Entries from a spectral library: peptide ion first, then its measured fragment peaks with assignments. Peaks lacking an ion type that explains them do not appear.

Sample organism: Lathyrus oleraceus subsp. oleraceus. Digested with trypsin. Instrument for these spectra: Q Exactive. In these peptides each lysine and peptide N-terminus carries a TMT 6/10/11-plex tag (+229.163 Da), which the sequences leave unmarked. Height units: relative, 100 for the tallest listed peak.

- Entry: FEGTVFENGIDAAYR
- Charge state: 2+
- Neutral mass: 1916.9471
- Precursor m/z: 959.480
Peak m/z, int, assignment
112.088, 6, imm. R-NH3
120.081, 25, imm. F
136.076, 28, imm. Y
157.109, 2, y1-H2O
158.092, 14, y1-NH3
172.072, 3, int(NG)
175.119, 52, y1
187.072, 4, int(EG)
207.113, 6, int(AY-CO)
230.170, 100, cleaved tag
235.107, 3, int(AY)
249.123, 4, int(FE-CO)
258.109, 6, int(DAA)
277.119, 10, int(FE)
283.104, 3, int(ENG-H2O)
285.155, 3, int(NGI)
286.140, 2, int(GID)
301.115, 3, int(ENG)
321.156, 27, y2-NH3
338.182, 6, y2
349.243, 30, a1
357.176, 3, int(GIDA)
377.239, 28, b1
392.193, 6, y3-NH3
400.184, 3, int(NGID)
409.218, 7, y3
448.183, 5, int(FENG)
463.230, 5, y4-NH3
478.286, 14, a2
480.257, 100, y4
506.282, 26, b2
563.303, 18, b3
578.259, 4, y5-NH3
595.283, 4, y5
636.354, 19, a4
646.339, 7, b4-H2O
664.351, 45, b4
735.425, 8, a5
745.413, 11, b5-H2O
763.419, 44, b5
765.395, 7, y7
862.407, 9, y8-NH3
879.432, 15, y8
882.495, 5, a6
910.486, 23, b6
1039.529, 10, b7
1153.573, 7, b8
1155.547, 13, y10
1193.574, 3, b9-NH3
1210.597, 17, b9
1254.607, 3, y11
1255.620, 4, y11 isotope
1412.687, 16, y13
1438.704, 3, b11
1541.717, 3, y14
1917.948, 26, precursor
//
Confidence: high, 99%

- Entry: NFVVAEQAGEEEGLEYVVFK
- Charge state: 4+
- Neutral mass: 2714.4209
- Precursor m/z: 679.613
Peak m/z, int, assignment
120.081, 11, imm. F
136.076, 32, imm. Y
143.118, 6, int(VA-CO)
159.076, 2, int(GE-CO)
171.112, 8, int(VA)
171.149, 3, int(VV-CO)
173.092, 5, int(AE-CO)
187.071, 14, int(GE)
199.144, 2, int(VV)
200.103, 3, int(QA)
201.087, 15, int(AE)
230.170, 23, cleaved tag
231.097, 1, int(EE-CO)
235.144, 6, int(YV-CO)
240.098, 11, int(EQ-H2O)
241.082, 12, int(EE-H2O)
243.134, 4, int(LE)
258.108, 9, int(EQ)
259.092, 9, int(EE)
263.139, 3, int(YV)
265.118, 3, int(EY-CO)
282.145, 2, int(VAE-H2O)
293.113, 4, int(EY)
298.103, 10, int(GEE-H2O)
300.155, 8, int(VAE)
311.135, 4, int(AEQ-H2O)
316.114, 13, int(GEE)
316.218, 3, a1
329.145, 5, int(AEQ)
344.213, 21, b1
374.171, 2, int(EYV-H2O)
376.275, 49, y1
387.150, 2, int(AGEE)
392.181, 1, int(EYV)
429.198, 2, int(EEGL)
445.156, 2, int(GEEE)
463.286, 13, a2
491.281, 55, b2
523.344, 90, y2
562.354, 13, a3
573.321, 2, b3-NH3
590.350, 95, b3
622.412, 60, y3
661.424, 5, a4
672.392, 1, b4-NH3
689.418, 100, b4
721.480, 16, y4
732.459, 2, a5
760.455, 62, b5
861.506, 4, a6
884.544, 11, y5
889.498, 39, b6
989.565, 2, a7
1013.590, 4, y6
1017.557, 15, b7
1070.584, 2, b8-H2O
1088.594, 16, b8
1145.621, 4, b9
1274.655, 5, b10
//
Confidence: high, 99%

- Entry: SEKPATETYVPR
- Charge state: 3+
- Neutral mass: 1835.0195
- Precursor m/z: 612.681
Peak m/z, int, assignment
112.087, 16, imm. R-NH3
136.075, 28, imm. Y
157.109, 5, y1-H2O
158.092, 28, y1-NH3
175.119, 93, y1
230.170, 100, cleaved tag
255.145, 32, y2-NH3
270.145, 4, int(PAT)
272.172, 24, y2
289.208, 4, a1
317.202, 8, b1
371.239, 6, y3
418.249, 10, a2
446.245, 19, b2
534.303, 6, y4
635.351, 21, y5
663.299, 4, int(PATETY)
764.396, 8, y6
775.507, 15, a3
865.440, 9, y7
936.481, 8, y8
971.594, 20, b5
1033.534, 42, y9
1054.632, 7, b6-H2O
1072.640, 17, b6
1173.689, 19, a7
1201.687, 67, b7
1274.737, 24, a8
1284.719, 28, b8-H2O
1302.730, 49, b8
1437.799, 16, a9
1465.797, 9, b9
1836.030, 63, precursor
//
Confidence: high, 99%